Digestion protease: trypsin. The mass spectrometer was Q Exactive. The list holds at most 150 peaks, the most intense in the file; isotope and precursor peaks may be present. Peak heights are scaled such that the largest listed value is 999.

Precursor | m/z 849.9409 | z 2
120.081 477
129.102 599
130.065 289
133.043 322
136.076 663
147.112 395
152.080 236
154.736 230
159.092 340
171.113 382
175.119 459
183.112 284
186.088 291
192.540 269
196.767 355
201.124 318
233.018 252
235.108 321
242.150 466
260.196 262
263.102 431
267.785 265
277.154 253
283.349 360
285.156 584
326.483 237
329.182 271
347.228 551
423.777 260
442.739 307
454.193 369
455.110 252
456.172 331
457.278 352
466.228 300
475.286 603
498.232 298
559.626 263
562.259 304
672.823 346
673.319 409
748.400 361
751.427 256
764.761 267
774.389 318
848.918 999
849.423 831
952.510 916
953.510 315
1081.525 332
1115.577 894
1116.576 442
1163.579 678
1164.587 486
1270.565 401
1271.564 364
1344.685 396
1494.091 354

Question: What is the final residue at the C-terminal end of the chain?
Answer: Lysine (K).

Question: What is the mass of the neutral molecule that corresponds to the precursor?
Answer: 1697.867 Da, which is the difference m/z − 1.00728 multiplied by 2.

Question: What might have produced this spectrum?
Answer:
1. LGNADLYNSYLQSLK (near certain)

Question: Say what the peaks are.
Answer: 147.112 y1, 260.196 y2, 347.228 y3, 475.286 y4, 751.427 y6, 952.510 y8, 1115.577 y9, 171.113 b2, 285.156 b3, 129.102 y1-H2O, 457.278 y4-H2O, 454.193 b5-NH3, 329.182 internal-LQS, 136.076 Imm-Y, 953.510 y8 13C, 1116.576 y9 13C

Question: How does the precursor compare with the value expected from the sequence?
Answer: We calculate m/z 849.9385, so the error is +2.8 ppm.

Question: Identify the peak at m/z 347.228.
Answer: You are looking at y3 at m/z 347.228, which corresponds to the last 3 residues (SLK), charge 1+.

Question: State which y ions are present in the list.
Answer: y1, y2, y3, y4, y6, y8 and y9.

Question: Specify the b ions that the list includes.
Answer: b2 and b3.